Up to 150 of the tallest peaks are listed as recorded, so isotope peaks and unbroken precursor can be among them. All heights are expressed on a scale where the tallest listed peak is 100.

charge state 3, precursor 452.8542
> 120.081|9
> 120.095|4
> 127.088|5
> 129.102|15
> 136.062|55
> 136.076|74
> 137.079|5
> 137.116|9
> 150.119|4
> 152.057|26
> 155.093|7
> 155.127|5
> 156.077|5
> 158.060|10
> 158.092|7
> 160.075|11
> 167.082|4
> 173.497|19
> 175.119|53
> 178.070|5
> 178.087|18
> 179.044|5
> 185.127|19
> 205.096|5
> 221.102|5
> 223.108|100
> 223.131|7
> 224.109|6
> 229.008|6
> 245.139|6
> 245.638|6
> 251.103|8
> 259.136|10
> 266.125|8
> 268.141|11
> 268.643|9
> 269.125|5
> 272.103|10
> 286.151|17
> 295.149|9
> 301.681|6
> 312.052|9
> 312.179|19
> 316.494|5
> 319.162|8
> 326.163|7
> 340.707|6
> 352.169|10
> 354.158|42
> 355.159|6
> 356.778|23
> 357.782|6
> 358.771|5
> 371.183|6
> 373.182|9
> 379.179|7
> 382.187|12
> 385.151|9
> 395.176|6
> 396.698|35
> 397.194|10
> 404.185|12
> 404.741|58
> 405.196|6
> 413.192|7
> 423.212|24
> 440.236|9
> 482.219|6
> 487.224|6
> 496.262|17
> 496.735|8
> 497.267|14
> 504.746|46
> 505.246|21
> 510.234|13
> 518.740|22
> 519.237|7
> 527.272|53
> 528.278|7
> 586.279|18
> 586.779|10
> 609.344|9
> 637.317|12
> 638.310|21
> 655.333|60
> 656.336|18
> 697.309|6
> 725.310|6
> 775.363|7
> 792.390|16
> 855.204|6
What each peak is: y1 (175.12) | y2 (312.18) | y3 (440.24) | y4 (527.27) | y5 (655.33) | y6 (792.39) | y6(2+) (396.70) | b2 (251.10) | y1-NH3 (158.09) | y2-NH3 (295.15) | y3-NH3 (423.21) | y5-H2O (637.32) | y5-NH3 (638.31) | y5-H2O(2+) (319.16) | y6-NH3 (775.36) | y8-H3PO4(2+) (504.75) | y9-H3PO4(2+) (586.28) | a2 (223.11) | int(HQ) (266.13) | int(FHQ) (413.19) | imm F (120.08) | imm Y (136.08) | imm Y isotope (137.08) | a2 isotope (224.11) | y6(2+) isotope (397.19) | y8-H3PO4(2+) isotope (505.25) | y4 isotope (528.28) | y9-H3PO4(2+) isotope (586.78) | y5 isotope (656.34)
Assignment: SYS(+79.97)FHQSQHR, 0.99
Modifications: phosphorylation on S3; Calculated monoisotopic mass: 1355.5408 Da; Mass error: -0.0 ppm; Source protein: Periphilin-1 (PPHLN1, Q8NEY8); Species: Homo sapiens; Precursor neutral mass: 1355.541 Da; Residues whose order the peaks leave open: S1-Y2, S3-F4

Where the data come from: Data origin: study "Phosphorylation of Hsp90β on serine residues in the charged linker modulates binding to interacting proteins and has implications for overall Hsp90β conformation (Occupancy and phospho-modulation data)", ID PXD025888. Sample from Homo sapiens. The instrument used was Orbitrap Fusion.